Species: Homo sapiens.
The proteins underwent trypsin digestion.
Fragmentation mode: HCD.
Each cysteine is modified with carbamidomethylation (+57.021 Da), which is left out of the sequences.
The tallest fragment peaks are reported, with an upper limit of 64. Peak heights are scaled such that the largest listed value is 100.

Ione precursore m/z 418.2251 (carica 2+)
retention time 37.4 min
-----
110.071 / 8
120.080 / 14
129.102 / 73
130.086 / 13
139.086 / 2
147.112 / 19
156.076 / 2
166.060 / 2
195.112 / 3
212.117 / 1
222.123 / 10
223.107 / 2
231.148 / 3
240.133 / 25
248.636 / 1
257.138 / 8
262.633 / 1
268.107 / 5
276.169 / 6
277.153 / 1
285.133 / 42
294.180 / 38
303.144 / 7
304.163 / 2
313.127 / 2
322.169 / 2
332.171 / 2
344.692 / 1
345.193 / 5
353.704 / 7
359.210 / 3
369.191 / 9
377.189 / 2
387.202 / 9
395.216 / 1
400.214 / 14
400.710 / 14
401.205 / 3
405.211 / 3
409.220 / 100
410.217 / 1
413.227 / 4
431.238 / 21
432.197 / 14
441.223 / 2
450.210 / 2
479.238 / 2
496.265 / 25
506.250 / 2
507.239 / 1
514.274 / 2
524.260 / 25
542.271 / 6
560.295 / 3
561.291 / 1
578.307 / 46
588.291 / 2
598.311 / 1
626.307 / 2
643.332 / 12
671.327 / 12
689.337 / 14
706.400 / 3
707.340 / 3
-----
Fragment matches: 147.112 y1 +K, 294.180 y2 +F, 431.238 y3 +H, 578.307 y4 +F, 706.400 y5 +K, 353.704 y5^2+, 405.211 b3 +EKF, 542.271 b4 +H, 689.337 b5 +F, 129.102 y1-H2O, 130.086 y1-NH3, 276.169 y2-H2O, 277.153 y2-NH3, 413.227 y3-H2O, 560.295 y4-H2O, 345.193 y5-NH3^2+, 240.133 b2-H2O, 387.202 b3-H2O, 524.260 b4-H2O, 262.633 b4-H2O^2+, 671.327 b5-H2O, 514.274 a4, 409.220 prec-H2O^2+, 257.138 internal-FH-CO, 285.133 internal-FH, 110.071 immonium H, 120.080 immonium F
Candidate sequences:
1. EKFHFK 99%
Mods: none
Elemental formula: C41H58N10O9
Precursor mass error: -3.8 ppm
Intensity explained: 76%
Bond coverage: 5 of 5
Observed mass: 834.436 Da